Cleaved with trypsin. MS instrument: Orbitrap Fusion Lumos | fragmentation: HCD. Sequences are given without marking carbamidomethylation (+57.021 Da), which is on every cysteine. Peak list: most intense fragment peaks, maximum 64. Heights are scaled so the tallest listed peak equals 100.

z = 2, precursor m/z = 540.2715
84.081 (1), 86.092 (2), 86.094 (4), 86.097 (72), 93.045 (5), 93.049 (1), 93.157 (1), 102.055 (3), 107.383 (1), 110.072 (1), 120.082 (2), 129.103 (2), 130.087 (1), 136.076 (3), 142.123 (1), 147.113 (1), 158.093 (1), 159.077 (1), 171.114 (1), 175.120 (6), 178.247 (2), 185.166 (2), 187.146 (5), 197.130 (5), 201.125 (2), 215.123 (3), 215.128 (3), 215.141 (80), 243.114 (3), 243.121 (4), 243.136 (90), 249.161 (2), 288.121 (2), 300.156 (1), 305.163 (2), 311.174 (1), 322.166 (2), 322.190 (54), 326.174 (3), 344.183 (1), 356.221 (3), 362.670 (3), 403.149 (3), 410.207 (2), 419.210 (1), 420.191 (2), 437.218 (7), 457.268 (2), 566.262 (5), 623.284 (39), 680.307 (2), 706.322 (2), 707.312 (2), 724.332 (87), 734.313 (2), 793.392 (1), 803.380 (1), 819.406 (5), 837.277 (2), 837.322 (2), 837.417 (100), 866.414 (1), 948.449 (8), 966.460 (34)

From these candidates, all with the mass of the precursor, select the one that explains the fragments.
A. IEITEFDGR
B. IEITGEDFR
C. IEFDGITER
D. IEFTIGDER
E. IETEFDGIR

Candidate B. Matched b and y ions by option: 10 for A, 13 for B, 5 for C, 5 for D and 6 for E.

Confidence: 99%
Marked peaks:
  837.42 y7
  243.14 b2
  724.33 y6
  215.14 a2
  86.10 imm(L/I)
  322.19 y2
  623.28 y5
  966.46 y8
  948.45 y8-H2O
  437.22 y3
  175.12 y1
  819.41 y7-H2O
  566.26 y4
  326.17 EIT-H2O internal
  362.67 y6 2+
  356.22 b3
  102.06 imm(E)
  403.15 TGED internal
  707.31 y6-NH3
  706.32 y6-H2O
  420.19 y3-NH3
  120.08 imm(F)
  288.12 TGE internal
  305.16 y2-NH3
  410.21 y7-H2O 2+
  457.27 b4
  419.21 y7 2+
  344.18 EIT internal
  158.09 y1-NH3
  159.08 TG internal